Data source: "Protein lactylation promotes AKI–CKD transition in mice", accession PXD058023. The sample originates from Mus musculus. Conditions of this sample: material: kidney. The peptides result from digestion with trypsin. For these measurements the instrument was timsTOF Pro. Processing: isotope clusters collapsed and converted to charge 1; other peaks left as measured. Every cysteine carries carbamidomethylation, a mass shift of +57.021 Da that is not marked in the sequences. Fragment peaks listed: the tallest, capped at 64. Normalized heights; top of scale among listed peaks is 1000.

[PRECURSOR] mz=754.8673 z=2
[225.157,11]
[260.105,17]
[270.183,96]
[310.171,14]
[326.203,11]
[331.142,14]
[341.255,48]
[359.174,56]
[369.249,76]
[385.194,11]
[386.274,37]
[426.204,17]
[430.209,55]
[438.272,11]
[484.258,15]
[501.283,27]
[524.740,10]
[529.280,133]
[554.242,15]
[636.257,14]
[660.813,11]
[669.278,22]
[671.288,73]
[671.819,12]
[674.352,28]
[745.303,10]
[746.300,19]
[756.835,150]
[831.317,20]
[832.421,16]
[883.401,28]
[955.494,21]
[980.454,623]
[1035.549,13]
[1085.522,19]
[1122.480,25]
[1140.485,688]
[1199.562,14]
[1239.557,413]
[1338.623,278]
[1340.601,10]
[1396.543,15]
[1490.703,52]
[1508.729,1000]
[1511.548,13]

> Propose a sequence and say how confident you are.
AVVVCPK[hydroxyisobutyryl]DEDYK (prob. 90%)

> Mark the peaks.
554.242: y4, 669.278: y5, 883.401: y6, 980.454: y7, 1140.485: y8, 1239.557: y9, 1338.623: y10, 270.183: b3, 369.249: b4, 529.280: b5, 955.494: b8, 1199.562: b10, 1122.480: y8-H2O, 660.813: y10-H2O^2, 341.255: a4, 501.283: a5, 1508.729: precursor, 260.105: VC internal, 359.174: VVC internal, 671.288: PK[hydroxyisobutyryl]DED internal

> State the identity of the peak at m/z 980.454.
m/z 980.454 is identified as y7, representing the last 7 residues (PKDEDYK), charge 1+.

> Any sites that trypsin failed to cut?
No.